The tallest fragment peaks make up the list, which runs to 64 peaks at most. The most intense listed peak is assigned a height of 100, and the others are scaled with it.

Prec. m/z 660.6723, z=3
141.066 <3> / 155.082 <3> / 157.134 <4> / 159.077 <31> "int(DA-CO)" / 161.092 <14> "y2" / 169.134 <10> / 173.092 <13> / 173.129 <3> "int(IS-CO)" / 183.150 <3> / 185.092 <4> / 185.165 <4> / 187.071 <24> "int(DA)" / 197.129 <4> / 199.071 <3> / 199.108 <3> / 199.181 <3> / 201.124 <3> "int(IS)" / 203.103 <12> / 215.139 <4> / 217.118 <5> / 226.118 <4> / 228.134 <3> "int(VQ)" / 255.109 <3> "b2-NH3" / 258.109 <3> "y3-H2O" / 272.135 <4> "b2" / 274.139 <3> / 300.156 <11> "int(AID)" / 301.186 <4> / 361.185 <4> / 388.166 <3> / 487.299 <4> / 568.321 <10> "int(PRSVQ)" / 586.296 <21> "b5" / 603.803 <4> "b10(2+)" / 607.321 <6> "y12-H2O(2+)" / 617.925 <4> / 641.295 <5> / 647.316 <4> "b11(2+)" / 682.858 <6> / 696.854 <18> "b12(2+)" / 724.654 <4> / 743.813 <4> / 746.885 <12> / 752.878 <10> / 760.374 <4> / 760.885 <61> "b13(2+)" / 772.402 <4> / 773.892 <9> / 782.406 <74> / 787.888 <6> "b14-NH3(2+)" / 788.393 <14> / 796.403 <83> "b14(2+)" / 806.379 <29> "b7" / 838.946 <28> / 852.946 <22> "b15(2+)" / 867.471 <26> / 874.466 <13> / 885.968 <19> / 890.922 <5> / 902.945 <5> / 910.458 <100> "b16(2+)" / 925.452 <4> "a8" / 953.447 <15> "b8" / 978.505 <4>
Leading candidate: RDISNYGFPRSVQAIDAA (99%)
Modifications: none
Calculated monoisotopic mass: 1978.9861 Da
Precursor error: +4.5 ppm
Share of listed intensity explained: 58%
Backbone bonds with an ion: 11 of 17
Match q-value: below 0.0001

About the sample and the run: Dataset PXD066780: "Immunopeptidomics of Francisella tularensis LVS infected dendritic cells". These peptides were analyzed without prior protease digestion. Data acquired on Q Exactive.